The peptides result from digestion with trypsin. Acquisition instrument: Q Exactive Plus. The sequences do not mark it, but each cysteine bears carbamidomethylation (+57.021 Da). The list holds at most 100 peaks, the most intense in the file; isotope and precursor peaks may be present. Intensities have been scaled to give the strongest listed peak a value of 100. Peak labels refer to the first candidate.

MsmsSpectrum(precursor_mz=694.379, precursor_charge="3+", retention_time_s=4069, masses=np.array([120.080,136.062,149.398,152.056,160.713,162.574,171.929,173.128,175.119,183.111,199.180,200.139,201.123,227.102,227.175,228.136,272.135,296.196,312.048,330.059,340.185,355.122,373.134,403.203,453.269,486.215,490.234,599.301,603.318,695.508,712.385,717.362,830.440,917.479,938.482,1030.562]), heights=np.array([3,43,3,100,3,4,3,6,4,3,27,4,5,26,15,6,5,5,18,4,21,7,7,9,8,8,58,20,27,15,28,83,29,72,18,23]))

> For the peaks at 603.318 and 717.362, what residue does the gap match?
The interval measures 114.044 and matches asparagine (N), residue mass 114.043.

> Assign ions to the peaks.
LS-CO internal	173.128
y(1)	175.119
LS-H2O internal	183.111
a(2)	199.180
NI-CO internal	200.139
LS internal	201.123
PE internal	227.102
b(2)	227.175
NI internal	228.136
y(2)-NH3	272.135
IPE internal	340.185
EEN-H2O internal	355.122
EEN internal	373.134
y(3)	403.203
IPEL internal	453.269
IEEN internal	486.215
y(4)	490.234
b(5)	599.301
y(5)	603.318
b(6)	712.385
y(6)	717.362
y(7)	830.440
y(8)	917.479
b(8)	938.482
y(9)	1030.562

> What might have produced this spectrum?
IIEENIPELLSLNLSNNR 0.99